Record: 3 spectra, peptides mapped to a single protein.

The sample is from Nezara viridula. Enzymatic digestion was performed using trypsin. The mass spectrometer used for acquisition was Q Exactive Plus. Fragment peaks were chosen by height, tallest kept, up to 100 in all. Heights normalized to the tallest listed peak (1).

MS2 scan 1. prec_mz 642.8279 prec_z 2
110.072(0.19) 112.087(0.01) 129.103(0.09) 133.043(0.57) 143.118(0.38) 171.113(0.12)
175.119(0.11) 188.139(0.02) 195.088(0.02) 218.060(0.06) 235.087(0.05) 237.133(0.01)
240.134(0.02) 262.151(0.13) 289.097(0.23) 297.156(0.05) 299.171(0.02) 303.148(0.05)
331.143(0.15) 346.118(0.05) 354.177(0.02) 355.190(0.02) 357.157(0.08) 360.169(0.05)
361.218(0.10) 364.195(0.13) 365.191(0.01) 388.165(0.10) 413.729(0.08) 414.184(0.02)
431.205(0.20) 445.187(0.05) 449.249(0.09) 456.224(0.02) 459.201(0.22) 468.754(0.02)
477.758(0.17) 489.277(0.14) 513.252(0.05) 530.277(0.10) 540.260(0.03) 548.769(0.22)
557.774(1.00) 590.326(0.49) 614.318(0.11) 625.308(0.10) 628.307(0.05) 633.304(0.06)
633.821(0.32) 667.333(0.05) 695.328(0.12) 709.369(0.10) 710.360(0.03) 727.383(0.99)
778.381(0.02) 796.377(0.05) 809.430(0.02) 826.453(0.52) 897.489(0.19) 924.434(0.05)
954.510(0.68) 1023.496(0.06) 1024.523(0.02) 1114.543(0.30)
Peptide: GLC(+57.02)GAVHTQVSR
Chance of being right: 99%
Fragment matches: y1 175.119 | y2 262.151 | y3 361.218 | y4 489.277 | y5 590.326 | y6 727.383 | y6²⁺ 364.195 | y7 826.453 | y7²⁺ 413.729 | y8 897.489 | y8²⁺ 449.249 | y9 954.510 | y9²⁺ 477.758 | y10 1114.543 | y10²⁺ 557.774 | y11²⁺ 614.318 | b2 171.113 | b3 331.143 | b4 388.165 | b5 459.201 | b7 695.328 | b8 796.377 | b9 924.434 | b10 1023.496 | y6-H2O 709.369 | y6-NH3 710.360 | y6-H2O²⁺ 355.190 | y7-NH3 809.430 | y9-H2O²⁺ 468.754 | y10-H2O²⁺ 548.769 | b6-H2O 540.260 | a2 143.118 | a3 303.148 | a4 360.169 | a5 431.205 | a7 667.333 | parent-H2O²⁺ 633.821 | int(C(+57.02)G) 218.060 | int(VH) 237.133 | int(C(+57.02)GA) 289.097 | int(GAVH) 365.191 | imm. H 110.072 | imm. R-NH3 112.087 | imm. C(cam) 133.043

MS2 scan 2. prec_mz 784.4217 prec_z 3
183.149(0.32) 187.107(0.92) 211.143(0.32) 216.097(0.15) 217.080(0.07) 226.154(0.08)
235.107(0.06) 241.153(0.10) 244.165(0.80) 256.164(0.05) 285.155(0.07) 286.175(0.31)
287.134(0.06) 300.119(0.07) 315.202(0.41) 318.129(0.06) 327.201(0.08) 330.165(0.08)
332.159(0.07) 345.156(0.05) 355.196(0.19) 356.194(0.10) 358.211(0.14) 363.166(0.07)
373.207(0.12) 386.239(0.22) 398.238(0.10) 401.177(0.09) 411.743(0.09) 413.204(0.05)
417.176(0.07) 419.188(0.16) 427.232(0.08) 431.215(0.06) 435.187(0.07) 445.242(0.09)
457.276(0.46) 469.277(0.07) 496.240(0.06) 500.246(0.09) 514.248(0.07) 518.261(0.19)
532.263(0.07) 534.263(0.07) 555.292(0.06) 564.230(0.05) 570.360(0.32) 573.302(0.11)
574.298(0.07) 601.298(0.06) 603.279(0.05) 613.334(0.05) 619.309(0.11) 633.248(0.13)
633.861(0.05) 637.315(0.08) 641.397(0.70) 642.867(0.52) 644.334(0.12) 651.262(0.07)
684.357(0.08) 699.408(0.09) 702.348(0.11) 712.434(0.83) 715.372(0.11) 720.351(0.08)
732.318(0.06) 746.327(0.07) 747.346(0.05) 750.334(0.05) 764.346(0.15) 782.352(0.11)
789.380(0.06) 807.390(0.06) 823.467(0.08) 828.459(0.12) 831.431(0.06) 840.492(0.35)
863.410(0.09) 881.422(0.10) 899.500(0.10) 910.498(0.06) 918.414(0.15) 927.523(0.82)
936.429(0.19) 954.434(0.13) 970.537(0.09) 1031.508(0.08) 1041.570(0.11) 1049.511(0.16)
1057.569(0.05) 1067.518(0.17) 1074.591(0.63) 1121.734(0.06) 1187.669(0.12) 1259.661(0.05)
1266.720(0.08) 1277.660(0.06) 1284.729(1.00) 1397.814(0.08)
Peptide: SVVSYTTSELPLFSQAAIAAAPK
Chance of being right: 99%
Fragment matches: y2 244.165 | y3 315.202 | y4 386.239 | y5 457.276 | y6 570.360 | y7 641.397 | y8 712.434 | y9 840.492 | y10 927.523 | y11 1074.591 | y12 1187.669 | y13 1284.729 | y13²⁺ 642.867 | y14 1397.814 | y14²⁺ 699.408 | b2 187.107 | b3 286.175 | b4 373.207 | b6 637.315 | b9 954.434 | b10 1067.518 | b12 1277.660 | y2-H2O 226.154 | y9-NH3 823.467 | y10-NH3 910.498 | y11-NH3 1057.569 | y13-H2O 1266.720 | y13-H2O²⁺ 633.861 | b4-H2O 355.196 | b5-H2O 518.261 | b6-H2O 619.309 | b7-H2O 720.351 | b8-H2O 807.390 | b9-H2O 936.429 | b10-H2O 1049.511 | int(LP-CO) 183.149 | int(LP) 211.143 | int(SQ) 216.097 | int(SE) 217.080 | int(FS) 235.107 | int(AAI) 256.164 | int(SQA) 287.134 | int(TSE-H2O) 300.119 | int(TSE) 318.129 | int(AAIA) 327.201 | int(SEL) 330.165 | int(FSQ-H2O) 345.156 | int(PLF) 358.211 | int(FSQ) 363.166 | int(TSEL) 431.215 | int(PLFS) 445.242 | int(PLFSQ) 573.302 | int(PLFSQA) 644.334

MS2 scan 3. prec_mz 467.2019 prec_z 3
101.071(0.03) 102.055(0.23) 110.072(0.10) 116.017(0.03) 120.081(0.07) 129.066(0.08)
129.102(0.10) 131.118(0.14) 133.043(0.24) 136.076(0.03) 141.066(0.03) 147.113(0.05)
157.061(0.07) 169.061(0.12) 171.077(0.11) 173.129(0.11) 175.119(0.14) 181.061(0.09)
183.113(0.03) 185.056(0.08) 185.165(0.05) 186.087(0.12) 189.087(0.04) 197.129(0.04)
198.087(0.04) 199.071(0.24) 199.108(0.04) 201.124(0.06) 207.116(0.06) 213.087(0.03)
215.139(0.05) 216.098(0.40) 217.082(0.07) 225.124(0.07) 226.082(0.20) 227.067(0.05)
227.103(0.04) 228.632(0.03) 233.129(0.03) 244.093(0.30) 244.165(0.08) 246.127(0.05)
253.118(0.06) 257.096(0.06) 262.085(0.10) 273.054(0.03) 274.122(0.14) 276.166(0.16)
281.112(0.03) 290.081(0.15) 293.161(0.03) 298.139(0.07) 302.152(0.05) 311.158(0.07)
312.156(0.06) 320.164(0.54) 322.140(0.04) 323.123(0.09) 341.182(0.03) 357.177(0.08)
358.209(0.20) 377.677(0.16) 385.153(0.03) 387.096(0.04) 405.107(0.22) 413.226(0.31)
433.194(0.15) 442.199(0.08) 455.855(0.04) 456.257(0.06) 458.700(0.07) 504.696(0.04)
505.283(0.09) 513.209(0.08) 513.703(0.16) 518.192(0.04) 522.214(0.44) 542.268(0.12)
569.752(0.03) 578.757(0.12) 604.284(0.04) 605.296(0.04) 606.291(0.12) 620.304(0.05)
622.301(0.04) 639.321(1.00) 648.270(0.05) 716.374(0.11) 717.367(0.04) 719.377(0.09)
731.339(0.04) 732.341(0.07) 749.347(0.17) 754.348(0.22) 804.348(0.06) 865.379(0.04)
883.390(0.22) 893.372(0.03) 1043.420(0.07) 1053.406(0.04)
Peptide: NELC(+57.02)EDPEHTR
Chance of being right: 99%
Fragment matches: y1 175.119 | y2 276.166 | y3 413.226 | y3²⁺ 207.116 | y4 542.268 | y5 639.321 | y5²⁺ 320.164 | y6 754.348 | y6²⁺ 377.677 | y7 883.390 | y7²⁺ 442.199 | y8 1043.420 | y8²⁺ 522.214 | y9²⁺ 578.757 | b2 244.093 | b3 357.177 | y5-H2O²⁺ 311.158 | y7-H2O 865.379 | y7-H2O²⁺ 433.194 | y8-H2O²⁺ 513.209 | y8-NH3²⁺ 513.703 | y9-H2O²⁺ 569.752 | b2-H2O 226.082 | b2-NH3 227.067 | a2 216.098 | int(PE-CO) 199.108 | int(DP) 213.087 | int(PE) 227.103 | int(LC(+57.02)-CO) 246.127 | int(C(+57.02)E-CO) 262.085 | int(LC(+57.02)) 274.122 | int(C(+57.02)E) 290.081 | int(C(+57.02)ED-H2O) 387.096 | int(C(+57.02)ED) 405.107 | int(LC(+57.02)ED) 518.192 | imm. E 102.055 | imm. H 110.072 | imm. C(cam) 133.043

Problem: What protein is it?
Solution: ATP synthase subunit gamma (NEZAVI_LOCUS5392, A0A9P0EBC3).

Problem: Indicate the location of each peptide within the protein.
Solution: GLCGAVHTQVSR (97-108), NELCEDPEHTR (112-122), SVVSYTTSELPLFSQAAIAAAPK (183-205).

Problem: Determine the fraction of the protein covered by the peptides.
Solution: 46 out of 289 residues (16%).